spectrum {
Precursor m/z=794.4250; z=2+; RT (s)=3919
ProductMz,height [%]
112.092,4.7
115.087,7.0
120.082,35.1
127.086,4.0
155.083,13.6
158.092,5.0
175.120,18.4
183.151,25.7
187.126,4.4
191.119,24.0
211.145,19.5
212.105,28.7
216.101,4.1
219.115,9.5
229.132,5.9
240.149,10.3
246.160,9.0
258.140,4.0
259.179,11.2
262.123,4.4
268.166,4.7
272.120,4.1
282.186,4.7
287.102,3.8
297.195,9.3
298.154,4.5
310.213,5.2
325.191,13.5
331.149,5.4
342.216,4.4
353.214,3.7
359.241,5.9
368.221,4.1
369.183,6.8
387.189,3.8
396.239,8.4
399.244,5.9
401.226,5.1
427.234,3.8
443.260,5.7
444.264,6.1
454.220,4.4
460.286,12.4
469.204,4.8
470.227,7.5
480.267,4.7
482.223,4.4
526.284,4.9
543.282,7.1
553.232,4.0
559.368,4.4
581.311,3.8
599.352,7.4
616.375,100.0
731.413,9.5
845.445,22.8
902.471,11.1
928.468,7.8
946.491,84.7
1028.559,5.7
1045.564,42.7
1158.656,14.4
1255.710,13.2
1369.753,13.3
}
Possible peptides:
1. AFGGPLVTNDGVTIAR - 99%
Modifications: none
Theoretical neutral mass: 1586.8417 Da
Cleavages seen: 12 of 15
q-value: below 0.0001
Taxon: Corynebacterium glutamicum
Order not shown by the fragments: A1-F2, G11-V12
Peak assignments: 616.375 is y(6) | 946.491 is y(9) | 1045.564 is y(10) | 120.082 is immonium F | 212.105 is GGP internal | 183.151 is PL-CO internal | 191.119 is a(2) | 845.445 is y(8) | 211.145 is PL internal | 175.120 is y(1) | 1158.656 is y(11) | 155.083 is GP internal | 325.191 is GGPL internal | 1369.753 is y(14) | 1255.710 is y(12) | 460.286 is y(4) | 731.413 is y(7) | 219.115 is b(2) | 246.160 is y(2) | 928.468 is y(9)-H2O | 599.352 is y(6)-NH3 | 543.282 is b(6) | 359.241 is y(3) | 229.132 is y(2)-NH3 | 443.260 is y(4)-NH3 | 310.213 is PLV internal | 158.092 is y(1)-NH3 | 268.166 is GPL internal | 342.216 is y(3)-NH3 | 216.101 is TN internal | 127.086 is GP-CO internal | 287.102 is NDG internal

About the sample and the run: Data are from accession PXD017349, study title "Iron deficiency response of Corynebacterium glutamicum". This one is from Corynebacterium glutamicum ATCC 13032. The peptides come from proteins digested with trypsin. Data were collected on TripleTOF 6600.